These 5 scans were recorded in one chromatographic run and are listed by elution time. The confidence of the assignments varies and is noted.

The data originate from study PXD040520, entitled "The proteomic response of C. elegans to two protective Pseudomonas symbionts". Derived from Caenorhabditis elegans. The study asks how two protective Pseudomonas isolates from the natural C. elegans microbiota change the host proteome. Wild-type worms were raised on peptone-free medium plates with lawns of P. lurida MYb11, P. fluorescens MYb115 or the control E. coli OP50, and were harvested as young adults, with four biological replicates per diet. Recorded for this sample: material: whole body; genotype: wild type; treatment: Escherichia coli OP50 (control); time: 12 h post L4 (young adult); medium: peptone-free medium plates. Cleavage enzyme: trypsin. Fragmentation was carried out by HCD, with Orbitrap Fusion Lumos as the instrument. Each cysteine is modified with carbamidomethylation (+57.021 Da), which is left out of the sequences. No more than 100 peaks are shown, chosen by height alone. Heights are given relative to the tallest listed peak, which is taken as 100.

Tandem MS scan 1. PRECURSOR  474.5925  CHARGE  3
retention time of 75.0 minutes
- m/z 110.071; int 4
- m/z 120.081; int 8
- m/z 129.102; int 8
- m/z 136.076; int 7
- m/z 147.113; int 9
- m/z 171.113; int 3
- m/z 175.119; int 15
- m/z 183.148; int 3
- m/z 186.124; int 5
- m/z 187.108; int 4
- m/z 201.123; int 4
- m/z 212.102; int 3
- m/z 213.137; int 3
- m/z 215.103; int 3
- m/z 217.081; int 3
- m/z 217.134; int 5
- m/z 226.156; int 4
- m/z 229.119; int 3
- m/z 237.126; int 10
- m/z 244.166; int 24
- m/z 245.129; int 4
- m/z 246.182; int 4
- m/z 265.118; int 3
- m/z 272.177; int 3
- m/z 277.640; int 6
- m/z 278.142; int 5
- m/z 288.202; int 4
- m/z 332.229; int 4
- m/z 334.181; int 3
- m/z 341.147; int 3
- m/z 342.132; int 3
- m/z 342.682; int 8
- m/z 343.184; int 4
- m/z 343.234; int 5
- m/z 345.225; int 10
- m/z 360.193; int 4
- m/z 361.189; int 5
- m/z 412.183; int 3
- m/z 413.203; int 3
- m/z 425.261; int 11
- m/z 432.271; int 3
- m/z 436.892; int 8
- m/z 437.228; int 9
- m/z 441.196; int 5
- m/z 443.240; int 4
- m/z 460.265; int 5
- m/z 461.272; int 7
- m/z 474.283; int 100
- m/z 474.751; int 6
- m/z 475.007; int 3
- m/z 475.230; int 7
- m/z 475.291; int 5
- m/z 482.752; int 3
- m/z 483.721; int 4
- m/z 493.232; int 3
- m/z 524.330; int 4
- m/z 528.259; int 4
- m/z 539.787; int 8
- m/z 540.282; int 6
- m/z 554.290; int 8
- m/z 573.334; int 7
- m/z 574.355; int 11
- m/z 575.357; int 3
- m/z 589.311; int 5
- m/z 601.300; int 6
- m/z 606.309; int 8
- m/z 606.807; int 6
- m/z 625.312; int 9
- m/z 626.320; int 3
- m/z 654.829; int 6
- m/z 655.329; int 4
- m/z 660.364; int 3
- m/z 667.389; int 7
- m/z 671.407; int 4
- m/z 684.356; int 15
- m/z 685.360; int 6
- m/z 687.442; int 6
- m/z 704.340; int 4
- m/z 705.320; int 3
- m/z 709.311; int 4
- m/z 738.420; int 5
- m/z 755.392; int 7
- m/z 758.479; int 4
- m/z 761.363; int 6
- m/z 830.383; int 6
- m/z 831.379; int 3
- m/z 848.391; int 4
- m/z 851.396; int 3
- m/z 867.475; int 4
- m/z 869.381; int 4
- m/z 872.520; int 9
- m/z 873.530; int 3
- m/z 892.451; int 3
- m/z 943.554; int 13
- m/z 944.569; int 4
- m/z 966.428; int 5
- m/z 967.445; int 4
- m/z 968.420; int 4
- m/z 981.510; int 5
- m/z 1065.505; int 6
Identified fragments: y1+ +K = 147.113; y3+ +GK = 332.229; y4+ +E = 461.272; y5+ +L = 574.355; y6+ +L = 687.442; y7+ +A = 758.479; y8+ +N = 872.520; y9+ +A = 943.554; b2+ +VD = 215.103; y1-H2O+ = 129.102; a2+ = 187.108; imm. Y = 136.076; y5+ iso1 = 575.357; y8+ iso1 = 873.530
Rank 1: VDTYANALLEGKK
Reliability: highly likely, 90%
Source protein: KASH (Klarsicht/ANC-1/Syne Homology) Domain Protein (kdp-1, Q95PZ1)
Likely interfering peptide: LPFTAHAPEDVPK, 3+, precursor 474.59. Ions: y2+ = 244.166; y3+ = 343.234; y6+ = 684.356; y7+ = 755.392; y8+ = 892.451

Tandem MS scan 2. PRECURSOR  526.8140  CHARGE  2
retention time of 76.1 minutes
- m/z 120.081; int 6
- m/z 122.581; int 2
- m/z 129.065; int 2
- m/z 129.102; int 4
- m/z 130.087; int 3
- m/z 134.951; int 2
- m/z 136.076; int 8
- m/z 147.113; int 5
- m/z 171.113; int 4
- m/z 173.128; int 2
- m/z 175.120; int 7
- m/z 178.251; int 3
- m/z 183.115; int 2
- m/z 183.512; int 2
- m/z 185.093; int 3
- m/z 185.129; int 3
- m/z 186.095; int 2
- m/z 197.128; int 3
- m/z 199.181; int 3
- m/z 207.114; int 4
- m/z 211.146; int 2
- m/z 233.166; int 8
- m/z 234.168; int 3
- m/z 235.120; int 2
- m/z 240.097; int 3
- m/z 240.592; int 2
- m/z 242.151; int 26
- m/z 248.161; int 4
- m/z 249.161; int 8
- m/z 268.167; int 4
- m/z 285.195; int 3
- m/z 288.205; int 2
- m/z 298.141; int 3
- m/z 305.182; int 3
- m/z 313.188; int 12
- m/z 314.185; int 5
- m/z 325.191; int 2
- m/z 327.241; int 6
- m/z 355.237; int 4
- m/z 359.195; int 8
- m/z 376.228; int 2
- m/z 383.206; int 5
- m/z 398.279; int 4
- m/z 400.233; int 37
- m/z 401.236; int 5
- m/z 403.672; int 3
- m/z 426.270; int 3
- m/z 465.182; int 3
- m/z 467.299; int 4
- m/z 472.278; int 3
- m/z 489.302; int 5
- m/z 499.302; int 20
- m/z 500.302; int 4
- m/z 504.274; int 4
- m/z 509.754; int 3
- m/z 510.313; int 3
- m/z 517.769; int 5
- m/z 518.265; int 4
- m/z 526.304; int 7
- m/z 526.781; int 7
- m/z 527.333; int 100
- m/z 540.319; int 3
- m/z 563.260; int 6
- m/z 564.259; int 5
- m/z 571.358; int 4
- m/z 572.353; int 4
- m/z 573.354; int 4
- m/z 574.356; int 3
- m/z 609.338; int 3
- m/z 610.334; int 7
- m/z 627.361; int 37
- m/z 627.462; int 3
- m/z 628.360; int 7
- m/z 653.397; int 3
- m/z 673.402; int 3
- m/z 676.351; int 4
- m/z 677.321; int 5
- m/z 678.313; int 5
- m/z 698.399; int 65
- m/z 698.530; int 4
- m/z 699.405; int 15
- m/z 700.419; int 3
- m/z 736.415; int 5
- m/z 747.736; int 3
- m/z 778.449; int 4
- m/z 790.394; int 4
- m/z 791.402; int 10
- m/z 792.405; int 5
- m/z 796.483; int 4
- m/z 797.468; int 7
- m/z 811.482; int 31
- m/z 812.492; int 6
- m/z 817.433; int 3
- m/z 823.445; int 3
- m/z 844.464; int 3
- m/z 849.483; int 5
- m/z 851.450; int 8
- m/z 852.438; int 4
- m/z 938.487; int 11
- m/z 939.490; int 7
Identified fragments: y1+ +R = 175.120; y2+ +L = 288.205; y4+ +NP = 499.302; y5+ +Q = 627.361; y5++ = 314.185; y6+ +A = 698.399; y7+ +V = 797.468; b4+ = 355.237; b5+ +A = 426.270; y5-NH3+ = 610.334; a4+ = 327.241; a5+ = 398.279; NPL internal = 325.191; y4+ iso1 = 500.302; y5+ iso1 = 628.360; y6+ iso1 = 699.405
Rank 1: AALVAQNPLR
Reliability: more likely than not, 80%

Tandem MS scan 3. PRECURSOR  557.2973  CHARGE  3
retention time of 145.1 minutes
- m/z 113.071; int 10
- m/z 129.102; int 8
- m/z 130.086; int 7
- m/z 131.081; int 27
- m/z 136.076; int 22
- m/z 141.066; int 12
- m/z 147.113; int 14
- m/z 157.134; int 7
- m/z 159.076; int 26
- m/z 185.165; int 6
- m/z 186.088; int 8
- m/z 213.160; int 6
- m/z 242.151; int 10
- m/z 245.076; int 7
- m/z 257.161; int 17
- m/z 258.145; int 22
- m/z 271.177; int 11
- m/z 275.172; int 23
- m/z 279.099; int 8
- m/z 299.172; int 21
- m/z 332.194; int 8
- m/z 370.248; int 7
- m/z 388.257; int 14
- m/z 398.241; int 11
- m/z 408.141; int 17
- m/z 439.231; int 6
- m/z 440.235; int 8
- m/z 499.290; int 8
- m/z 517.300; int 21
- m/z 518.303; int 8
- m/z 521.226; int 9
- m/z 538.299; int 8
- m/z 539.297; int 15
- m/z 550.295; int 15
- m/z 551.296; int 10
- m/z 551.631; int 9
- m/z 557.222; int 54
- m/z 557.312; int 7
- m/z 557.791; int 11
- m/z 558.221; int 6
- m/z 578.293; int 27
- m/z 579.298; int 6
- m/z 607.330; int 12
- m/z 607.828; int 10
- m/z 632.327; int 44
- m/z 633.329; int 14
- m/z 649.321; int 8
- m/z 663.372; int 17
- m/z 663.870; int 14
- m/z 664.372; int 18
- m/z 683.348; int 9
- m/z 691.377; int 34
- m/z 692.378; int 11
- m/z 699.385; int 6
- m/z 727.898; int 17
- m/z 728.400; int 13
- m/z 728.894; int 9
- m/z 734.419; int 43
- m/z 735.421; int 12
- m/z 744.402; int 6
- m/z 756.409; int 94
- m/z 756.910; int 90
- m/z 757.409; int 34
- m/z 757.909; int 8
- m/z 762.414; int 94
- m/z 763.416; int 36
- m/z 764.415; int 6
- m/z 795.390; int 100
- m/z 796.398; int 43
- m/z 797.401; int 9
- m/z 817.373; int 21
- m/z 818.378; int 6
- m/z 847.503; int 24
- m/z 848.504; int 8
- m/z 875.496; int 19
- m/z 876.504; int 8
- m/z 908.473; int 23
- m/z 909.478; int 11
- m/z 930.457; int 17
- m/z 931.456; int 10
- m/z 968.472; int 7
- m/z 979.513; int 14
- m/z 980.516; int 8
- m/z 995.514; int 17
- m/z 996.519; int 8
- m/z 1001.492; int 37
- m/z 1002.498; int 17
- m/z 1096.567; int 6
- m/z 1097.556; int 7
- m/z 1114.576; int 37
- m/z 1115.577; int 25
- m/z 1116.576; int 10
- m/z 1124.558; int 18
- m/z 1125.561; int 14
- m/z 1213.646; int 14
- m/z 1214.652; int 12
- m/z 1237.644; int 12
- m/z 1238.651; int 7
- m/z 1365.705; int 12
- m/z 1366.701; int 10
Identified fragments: no ion series assigned
Rank 1: unknown

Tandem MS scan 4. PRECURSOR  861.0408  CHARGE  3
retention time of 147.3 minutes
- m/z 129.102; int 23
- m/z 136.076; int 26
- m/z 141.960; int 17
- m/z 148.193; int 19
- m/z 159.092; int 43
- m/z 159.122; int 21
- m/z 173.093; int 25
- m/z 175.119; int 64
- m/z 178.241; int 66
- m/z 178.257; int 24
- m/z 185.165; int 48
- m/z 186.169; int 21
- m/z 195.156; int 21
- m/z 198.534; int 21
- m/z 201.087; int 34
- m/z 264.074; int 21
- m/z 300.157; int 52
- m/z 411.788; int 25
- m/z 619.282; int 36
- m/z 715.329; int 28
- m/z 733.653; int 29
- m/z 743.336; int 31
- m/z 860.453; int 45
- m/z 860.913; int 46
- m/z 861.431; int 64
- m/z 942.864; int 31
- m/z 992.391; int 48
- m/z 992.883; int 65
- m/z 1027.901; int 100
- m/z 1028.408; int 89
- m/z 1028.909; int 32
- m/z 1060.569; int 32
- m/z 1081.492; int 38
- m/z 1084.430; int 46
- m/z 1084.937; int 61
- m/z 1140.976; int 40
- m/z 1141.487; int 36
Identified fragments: no ion series assigned
Rank 1: no confident match

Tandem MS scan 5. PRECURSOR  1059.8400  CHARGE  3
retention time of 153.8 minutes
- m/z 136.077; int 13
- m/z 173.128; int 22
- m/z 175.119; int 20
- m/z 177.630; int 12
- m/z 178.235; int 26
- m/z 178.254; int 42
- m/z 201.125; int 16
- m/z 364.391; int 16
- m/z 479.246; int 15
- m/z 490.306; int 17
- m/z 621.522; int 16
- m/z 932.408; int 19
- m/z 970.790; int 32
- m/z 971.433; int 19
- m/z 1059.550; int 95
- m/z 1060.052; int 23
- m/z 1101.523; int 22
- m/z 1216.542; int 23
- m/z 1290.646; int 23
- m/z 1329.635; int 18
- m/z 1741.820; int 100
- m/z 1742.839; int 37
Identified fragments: y1+ +R = 175.119; y8+ = 1101.523; y9+ +D = 1216.542; y10+ +I = 1329.635; y14+ = 1741.820; b2+ +SI = 201.125; a2+ = 173.128; imm. Y = 136.077
Rank 1: SINTFGSSWQNTIPESVIDYYLDDEKR
Reliability: about even, 60%